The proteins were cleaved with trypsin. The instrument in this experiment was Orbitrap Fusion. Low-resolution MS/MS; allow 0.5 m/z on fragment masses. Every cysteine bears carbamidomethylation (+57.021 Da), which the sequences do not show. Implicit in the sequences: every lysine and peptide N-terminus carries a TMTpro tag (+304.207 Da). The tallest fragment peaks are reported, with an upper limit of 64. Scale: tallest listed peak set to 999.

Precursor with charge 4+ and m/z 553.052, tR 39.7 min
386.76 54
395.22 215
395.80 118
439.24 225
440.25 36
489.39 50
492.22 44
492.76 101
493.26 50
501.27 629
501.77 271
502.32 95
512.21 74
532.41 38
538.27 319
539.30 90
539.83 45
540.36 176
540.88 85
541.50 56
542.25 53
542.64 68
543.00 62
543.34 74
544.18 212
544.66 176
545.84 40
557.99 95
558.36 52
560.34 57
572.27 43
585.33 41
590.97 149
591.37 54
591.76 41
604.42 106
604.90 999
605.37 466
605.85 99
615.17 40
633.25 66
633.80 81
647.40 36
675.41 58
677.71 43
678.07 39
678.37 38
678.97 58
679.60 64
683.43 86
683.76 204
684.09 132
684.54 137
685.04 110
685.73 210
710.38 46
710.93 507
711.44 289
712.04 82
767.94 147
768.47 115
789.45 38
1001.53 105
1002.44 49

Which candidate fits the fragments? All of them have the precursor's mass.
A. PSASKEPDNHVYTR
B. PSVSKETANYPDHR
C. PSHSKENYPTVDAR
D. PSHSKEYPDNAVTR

A, i.e. PSASKEPDNHVYTR. The matched b and y ions number 17 for A, 6 for B, 3 for C and 8 for D.

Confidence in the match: 99%
Annotated peaks: 395.22 [y6^2]; 439.24 [y3]; 440.25 [y3+i]; 489.39 [b2]; 501.27 [y8^2]; 532.41 [a3]; 538.27 [y4]; 539.30 [y4+i]; 540.36 [b5^2]; 560.34 [b3]; 604.90 [b6^2]; 647.40 [b4]; 675.41 [y5]; 710.93 [b8^2]; 767.94 [b9^2]; 789.45 [y6]; 1001.53 [y8]; 1002.44 [y8+i]